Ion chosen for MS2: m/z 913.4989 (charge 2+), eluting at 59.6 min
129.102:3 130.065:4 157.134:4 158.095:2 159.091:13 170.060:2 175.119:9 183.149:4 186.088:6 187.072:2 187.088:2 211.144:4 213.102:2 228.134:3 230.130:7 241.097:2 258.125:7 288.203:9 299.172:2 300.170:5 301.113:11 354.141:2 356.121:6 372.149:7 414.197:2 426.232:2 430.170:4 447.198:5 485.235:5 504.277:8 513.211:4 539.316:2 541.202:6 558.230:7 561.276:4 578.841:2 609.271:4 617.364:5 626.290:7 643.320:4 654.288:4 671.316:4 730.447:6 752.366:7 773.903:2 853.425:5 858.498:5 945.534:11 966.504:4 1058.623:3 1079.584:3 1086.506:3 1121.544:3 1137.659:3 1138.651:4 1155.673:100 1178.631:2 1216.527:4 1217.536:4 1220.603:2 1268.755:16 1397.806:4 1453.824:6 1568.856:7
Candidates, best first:
1. WADGQLPLSQLLSELR	fairly high, 90%
PTMs: none
Calculated monoisotopic mass: 1824.9734 Da
Precursor error: +5.4 ppm
Share of listed intensity explained: 73%
Bond coverage: 13 of 15
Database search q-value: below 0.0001
Precursor neutral mass: 1824.983 Da
Order not fixed by the main ion series: W1-A2, S13-E14
Interpreted peaks: 158.095 -> y1-NH3+ | 159.091 -> Imm-W | 175.119 -> y1+ | 183.149 -> LP-CO internal | 186.088 -> GQ internal | 187.072 -> AD internal | 211.144 -> LP internal | 230.130 -> a2+ | 258.125 -> b2+ | 288.203 -> y2+ | 299.172 -> GQL internal | 301.113 -> DGQ internal | 372.149 -> ADGQ internal | 414.197 -> DGQL internal | 426.232 -> PLSQ internal | 430.170 -> b4+ | 504.277 -> y4+ | 539.316 -> PLSQL internal | 541.202 -> b5-NH3+ | 558.230 -> b5+ | 617.364 -> y5+ | 643.320 -> a6+ | 654.288 -> b6-NH3+ | 671.316 -> b6+ | 730.447 -> y6+ | 858.498 -> y7+ | 945.534 -> y8+ | 1058.623 -> y9+ | 1137.659 -> y10-H2O+ | 1138.651 -> y10-NH3+ | 1155.673 -> y10+ | 1268.755 -> y11+ | 1453.824 -> y13+ | 1568.856 -> y14+

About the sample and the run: Cleavage enzyme: trypsin. For these measurements the instrument was Q Exactive.